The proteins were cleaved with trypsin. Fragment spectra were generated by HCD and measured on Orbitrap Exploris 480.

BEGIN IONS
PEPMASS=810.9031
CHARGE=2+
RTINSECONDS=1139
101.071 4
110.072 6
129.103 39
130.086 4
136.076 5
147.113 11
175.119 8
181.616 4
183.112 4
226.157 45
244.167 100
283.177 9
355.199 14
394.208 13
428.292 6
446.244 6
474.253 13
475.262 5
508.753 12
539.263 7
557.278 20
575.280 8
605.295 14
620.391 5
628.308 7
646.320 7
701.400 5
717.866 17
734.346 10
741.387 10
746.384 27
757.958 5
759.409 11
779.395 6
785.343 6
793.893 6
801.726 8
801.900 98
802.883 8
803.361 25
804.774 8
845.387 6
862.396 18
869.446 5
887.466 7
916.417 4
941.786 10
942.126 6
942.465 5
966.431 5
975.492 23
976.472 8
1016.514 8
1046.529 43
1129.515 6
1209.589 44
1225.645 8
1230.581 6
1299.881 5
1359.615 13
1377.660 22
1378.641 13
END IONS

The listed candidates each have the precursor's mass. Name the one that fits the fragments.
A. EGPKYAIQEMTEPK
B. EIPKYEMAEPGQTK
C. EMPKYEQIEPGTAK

Selected: A, EGPKYAIQEMTEPK.

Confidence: 99%
What each peak is:
y2: 244.167
prec-18^2: 801.900
y2-18: 226.157
y10: 1209.589
y9: 1046.529
y1-18: 129.103
y13^2: 746.384
y8: 975.492
b12: 1377.660
b5-18: 557.278
y7: 862.396
y12^2: 717.866
y5: 605.295
y3-18: 355.199
b12-18: 1359.615
b4-18: 394.208
y4: 474.253
b9^2: 508.753
y1: 147.113
b7: 759.409
b7-18: 741.387
y6: 734.346
int GPK: 283.177
b5: 575.280
b9: 1016.514
b6: 646.320
b8: 887.466
b6-18: 628.308
b10-18: 1129.515
int GPKY: 446.244
b11-18: 1230.581
y7-17: 845.387
int PKYAIQ: 701.400
b8-18: 869.446
imm(Y): 136.076
imm(Q): 101.071
y1-17: 130.086